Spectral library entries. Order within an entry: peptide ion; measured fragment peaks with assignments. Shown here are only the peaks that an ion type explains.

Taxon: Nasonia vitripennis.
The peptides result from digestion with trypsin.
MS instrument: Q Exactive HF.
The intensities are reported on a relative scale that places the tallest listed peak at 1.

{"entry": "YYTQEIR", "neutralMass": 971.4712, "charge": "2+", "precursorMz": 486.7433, "mass": [74.060, 84.045, 86.097, 101.071, 102.055, 136.076, 175.119, 288.202, 299.138, 327.132, 417.246, 545.298, 646.351, 809.403], "height": [0.06, 0.07, 0.62, 0.06, 0.06, 1.00, 0.31, 0.34, 0.37, 0.09, 0.17, 0.08, 0.43, 0.08], "ion": ["imm T", "imm E-H2O", "imm L/I", "imm Q", "imm E", "imm Y", "y1", "y2", "a2", "b2", "y3", "y4", "y5", "y6"]}
Posterior probability: 99%